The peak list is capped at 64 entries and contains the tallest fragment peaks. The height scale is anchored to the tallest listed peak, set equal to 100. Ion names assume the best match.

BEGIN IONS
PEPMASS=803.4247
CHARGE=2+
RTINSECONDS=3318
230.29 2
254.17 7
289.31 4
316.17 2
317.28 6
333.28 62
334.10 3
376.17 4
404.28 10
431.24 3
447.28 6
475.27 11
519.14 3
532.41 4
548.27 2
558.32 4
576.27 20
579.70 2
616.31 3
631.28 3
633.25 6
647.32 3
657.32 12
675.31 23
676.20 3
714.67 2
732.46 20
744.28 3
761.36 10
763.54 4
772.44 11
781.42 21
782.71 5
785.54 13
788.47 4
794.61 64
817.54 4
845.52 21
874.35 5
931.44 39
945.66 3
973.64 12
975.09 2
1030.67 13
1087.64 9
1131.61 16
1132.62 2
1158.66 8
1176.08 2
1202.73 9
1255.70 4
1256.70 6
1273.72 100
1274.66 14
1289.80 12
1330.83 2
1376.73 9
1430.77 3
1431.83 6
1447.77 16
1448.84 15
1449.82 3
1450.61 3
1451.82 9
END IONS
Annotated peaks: [(333.28, "y3"), (633.25, "y6"), (761.36, "y7"), (874.35, "y8"), (931.44, "y9"), (1030.67, "y10"), (1131.61, "y11"), (1202.73, "y12"), (1289.80, "y13"), (317.28, "b1"), (404.28, "b2"), (475.27, "b3"), (576.27, "b4"), (675.31, "b5"), (732.46, "b6"), (845.52, "b7"), (973.64, "b8"), (1087.64, "b9"), (1158.66, "b10"), (1273.72, "b11"), (1330.83, "b12"), (1431.83, "b13"), (316.17, "y3-NH3"), (431.24, "y4-NH3"), (616.31, "y6-NH3"), (744.28, "y7-NH3"), (558.32, "b4-H2O"), (657.32, "b5-H2O"), (1255.70, "b11-H2O"), (1256.70, "b11-NH3"), (289.31, "a1"), (447.28, "a3"), (817.54, "a7"), (945.66, "a8"), (794.61, "prec-H2O++"), (676.20, "b5 isotope"), (1132.62, "y11 isotope"), (1274.66, "b11 isotope")]
Sequences that fit:
* [TMT6plex]-SSATVGIQNADGTR	0.99
Theoretical neutral mass: 1604.8321 Da
Precursor error: +1.7 ppm
Matched intensity: 78%
Cleavages seen: 13 of 13
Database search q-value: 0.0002
Protein's organism: Paratrimastix pyriformis

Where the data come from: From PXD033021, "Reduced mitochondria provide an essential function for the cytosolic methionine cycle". Species: Paratrimastix pyriformis. Sample details: material: cells; tmt channels: differential centrifugation subcellular fractions (LOPIT). The protease used was trypsin. Instrument and fragmentation method: Orbitrap Fusion, CID. Fragments were measured at unit resolution, so match them within 0.5 m/z.